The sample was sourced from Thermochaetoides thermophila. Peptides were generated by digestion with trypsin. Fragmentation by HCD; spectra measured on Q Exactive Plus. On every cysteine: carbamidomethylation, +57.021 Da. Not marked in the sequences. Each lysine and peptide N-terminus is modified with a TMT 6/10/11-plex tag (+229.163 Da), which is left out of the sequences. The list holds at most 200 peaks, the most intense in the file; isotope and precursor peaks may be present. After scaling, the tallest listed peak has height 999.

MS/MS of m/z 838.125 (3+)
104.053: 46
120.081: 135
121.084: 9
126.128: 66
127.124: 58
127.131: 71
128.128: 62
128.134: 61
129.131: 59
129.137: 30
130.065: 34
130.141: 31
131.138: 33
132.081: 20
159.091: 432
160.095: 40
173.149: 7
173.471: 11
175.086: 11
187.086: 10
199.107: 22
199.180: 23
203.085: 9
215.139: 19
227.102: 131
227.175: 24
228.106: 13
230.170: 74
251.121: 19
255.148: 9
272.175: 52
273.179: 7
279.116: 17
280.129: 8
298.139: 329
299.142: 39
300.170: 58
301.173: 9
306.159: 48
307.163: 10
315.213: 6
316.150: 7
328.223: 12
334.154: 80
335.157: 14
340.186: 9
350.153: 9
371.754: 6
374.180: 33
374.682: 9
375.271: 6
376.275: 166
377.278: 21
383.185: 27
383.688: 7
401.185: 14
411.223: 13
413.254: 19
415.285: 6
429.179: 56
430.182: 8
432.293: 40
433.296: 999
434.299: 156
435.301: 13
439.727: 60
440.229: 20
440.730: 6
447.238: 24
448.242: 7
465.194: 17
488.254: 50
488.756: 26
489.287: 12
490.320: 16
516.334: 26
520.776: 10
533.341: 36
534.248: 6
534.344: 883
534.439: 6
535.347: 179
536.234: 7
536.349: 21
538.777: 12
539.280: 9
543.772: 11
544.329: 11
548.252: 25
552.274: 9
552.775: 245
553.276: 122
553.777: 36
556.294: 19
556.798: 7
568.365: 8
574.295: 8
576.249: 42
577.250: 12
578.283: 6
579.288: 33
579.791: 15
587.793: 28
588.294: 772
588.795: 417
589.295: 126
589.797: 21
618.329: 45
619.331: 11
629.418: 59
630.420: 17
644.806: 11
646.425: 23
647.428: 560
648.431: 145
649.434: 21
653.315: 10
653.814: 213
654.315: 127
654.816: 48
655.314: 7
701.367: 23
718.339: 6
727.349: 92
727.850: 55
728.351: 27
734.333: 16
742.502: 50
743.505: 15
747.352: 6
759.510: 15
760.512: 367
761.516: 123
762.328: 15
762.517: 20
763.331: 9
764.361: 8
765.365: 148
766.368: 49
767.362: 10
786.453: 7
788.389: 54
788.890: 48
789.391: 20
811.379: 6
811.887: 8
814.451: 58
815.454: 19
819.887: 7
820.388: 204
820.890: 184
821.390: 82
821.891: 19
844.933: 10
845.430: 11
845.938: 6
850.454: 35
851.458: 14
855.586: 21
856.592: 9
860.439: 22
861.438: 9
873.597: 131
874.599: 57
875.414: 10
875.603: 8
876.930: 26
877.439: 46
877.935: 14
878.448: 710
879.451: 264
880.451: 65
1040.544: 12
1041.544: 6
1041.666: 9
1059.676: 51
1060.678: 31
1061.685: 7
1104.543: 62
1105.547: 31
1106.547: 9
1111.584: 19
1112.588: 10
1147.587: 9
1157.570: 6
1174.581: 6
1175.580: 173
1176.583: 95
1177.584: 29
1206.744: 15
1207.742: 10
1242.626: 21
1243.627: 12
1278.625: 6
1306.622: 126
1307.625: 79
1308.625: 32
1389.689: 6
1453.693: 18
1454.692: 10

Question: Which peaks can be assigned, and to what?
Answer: 376.275 y_1 +K, 433.296 y_2 +G, 534.344 y_3 +T, 647.428 y_4 +L, 760.512 y_5 +L, 873.597 y_6 +L, 1059.676 y_7 +W, 1206.744 y_8 +F, 489.287 b_3 +TGT, 618.329 b_4 +E, 765.365 b_5 +M(ox), 878.448 b_6 +L, 1104.543 b_8 +PE, 1175.580 b_9 +A, 1306.622 b_10 +M, 1453.693 b_11 +F, 415.285 y_2-H2O, 516.334 y_3-H2O, 629.418 y_4-H2O, 315.213 y_4-H2O++, 742.502 y_5-H2O, 371.754 y_5-H2O++, 855.586 y_6-H2O, 1041.666 y_7-H2O, 701.367 b_5-CH4SO, 747.352 b_5-H2O, 814.451 b_6-CH4SO, 860.439 b_6-H2O, 1040.544 b_8-CH4SO, 1111.584 b_9-CH4SO, 1157.570 b_9-H2O, 1242.626 b_10-CH4SO, 1389.689 b_11-CH4SO, 850.454 a_6, 1147.587 a_9, 1278.625 a_10, 199.107 int. PE-CO, 199.180 int. LL-CO, 203.085 int. AM, 215.139 int. LT, 227.102 int. PE, 227.175 int. LL, 251.121 int. MF-CO, 272.175 int. WL-CO, 279.116 int. MF, 280.129 int. PEA-H2O, 298.139 int. PEA, 300.170 int. WL, 306.159 int. FW-CO, 328.223 int. LLT, 334.154 int. FW, 340.186 int. LPE, 350.153 int. AMF, 411.223 int. LPEA, 413.254 int. WLL, 429.179 int. PEAM, 447.238 int. FWL, 465.194 int. MFW, 536.234 int. AMFW, 576.249 int. PEAMF, 762.328 int. PEAMFW, 104.053 imm. M, 120.081 imm. F, 159.091 imm. W, 230.170 intact tag, 126.128 reporter, 127.124 reporter, 127.131 reporter, 128.128 reporter, 128.134 reporter, 129.131 reporter, 129.137 reporter, 130.141 reporter, 131.138 reporter, 121.084 imm. F M+1, 160.095 imm. W M+1, 228.106 int. PE M+1, 273.179 int. WL-CO M+1, 299.142 int. PEA M+1, 301.173 int. WL M+1, 307.163 int. FW-CO M+1, 335.157 int. FW M+1, 377.278 y_1 M+1, 430.182 int. PEAM M+1, 434.299 y_2 M+1, 435.301 y_2 M+2, 448.242 int. FWL M+1, 535.347 y_3 M+1, 536.349 y_3 M+2, 577.250 int. PEAMF M+1, 619.331 b_4 M+1, 630.420 y_4-H2O M+1, 648.431 y_4 M+1, 649.434 y_4 M+2, 743.505 y_5-H2O M+1, 761.516 y_5 M+1, 762.517 y_5 M+2, 763.331 int. PEAMFW M+1, 766.368 b_5 M+1, 815.454 b_6-CH4SO M+1, 851.458 a_6 M+1, 856.592 y_6-H2O M+1, 861.438 b_6-H2O M+1, 874.599 y_6 M+1, 875.603 y_6 M+2, 879.451 b_6 M+1, 880.451 b_6 M+2, 1041.544 b_8-CH4SO M+1, 1060.678 y_7 M+1, 1061.685 y_7 M+2, 1105.547 b_8 M+1, 1106.547 b_8 M+2, 1112.588 b_9-CH4SO M+1, 1176.583 b_9 M+1, 1177.584 b_9 M+2, 1207.742 y_8 M+1, 1243.627 b_10-CH4SO M+1, 1307.625 b_10 M+1, 1308.625 b_10 M+2, 1454.692 b_11 M+1

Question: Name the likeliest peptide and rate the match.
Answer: TGTEM(ox)LPEAMFWLLLTGK
Posterior probability: 99%

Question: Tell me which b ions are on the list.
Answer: b3, b4, b5, b6, b8, b9, b10 and b11.

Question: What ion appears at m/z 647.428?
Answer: m/z: 647.428 | Ion: y_4 | Description: the last 4 residues (LTGK), charge 1+